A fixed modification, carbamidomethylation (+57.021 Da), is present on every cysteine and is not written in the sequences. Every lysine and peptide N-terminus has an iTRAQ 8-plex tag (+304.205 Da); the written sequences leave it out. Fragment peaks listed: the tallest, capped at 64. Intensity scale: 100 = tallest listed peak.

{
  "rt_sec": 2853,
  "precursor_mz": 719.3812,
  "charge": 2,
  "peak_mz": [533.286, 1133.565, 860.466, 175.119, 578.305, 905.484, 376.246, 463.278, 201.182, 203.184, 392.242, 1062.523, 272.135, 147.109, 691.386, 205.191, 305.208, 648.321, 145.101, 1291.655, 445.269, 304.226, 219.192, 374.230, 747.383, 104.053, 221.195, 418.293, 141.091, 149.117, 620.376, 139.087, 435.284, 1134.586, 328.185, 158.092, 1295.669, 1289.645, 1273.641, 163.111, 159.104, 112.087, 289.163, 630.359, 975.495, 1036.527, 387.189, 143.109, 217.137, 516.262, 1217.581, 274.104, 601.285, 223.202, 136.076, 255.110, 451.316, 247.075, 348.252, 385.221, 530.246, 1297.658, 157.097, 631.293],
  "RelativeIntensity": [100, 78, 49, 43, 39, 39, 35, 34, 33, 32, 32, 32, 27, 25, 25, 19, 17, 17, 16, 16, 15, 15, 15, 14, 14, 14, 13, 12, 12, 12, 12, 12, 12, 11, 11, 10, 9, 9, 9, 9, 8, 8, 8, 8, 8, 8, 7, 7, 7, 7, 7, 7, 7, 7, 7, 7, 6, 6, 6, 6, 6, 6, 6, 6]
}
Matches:
#1 ASDLVDMINR (99%)
Modifications: only the fixed ones | Elemental formula: C53[13C]7H104N17[15N]O20S | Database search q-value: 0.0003 | Order not shown by the fragments: none
Fragment annotation: 104.053 (immonium M); 112.087 (immonium R-NH3); 158.092 (y1-NH3); 175.119 (y1); 247.075 (internal DM); 272.135 (y2-NH3); 289.163 (y2); 328.185 (internal DLV); 348.252 (a1); 376.246 (b1); 385.221 (y3-NH3); 435.284 (a2); 445.269 (b2-H2O); 463.278 (b2); 516.262 (y4-NH3); 533.286 (y4); 578.305 (b3); 631.293 (y5-NH3); 648.321 (y5); 691.386 (b4); 747.383 (y6); 860.466 (y7); 905.484 (b6); 975.495 (y8); 1036.527 (b7); 1062.523 (y9)

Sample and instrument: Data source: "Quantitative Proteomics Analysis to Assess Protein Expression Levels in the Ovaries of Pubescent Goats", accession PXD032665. The sample was obtained from Capra hircus. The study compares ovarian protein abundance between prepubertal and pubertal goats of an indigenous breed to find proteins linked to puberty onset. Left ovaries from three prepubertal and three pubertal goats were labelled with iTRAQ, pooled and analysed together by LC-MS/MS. The peptides result from digestion with trypsin. Instrument of acquisition: Q Exactive HF.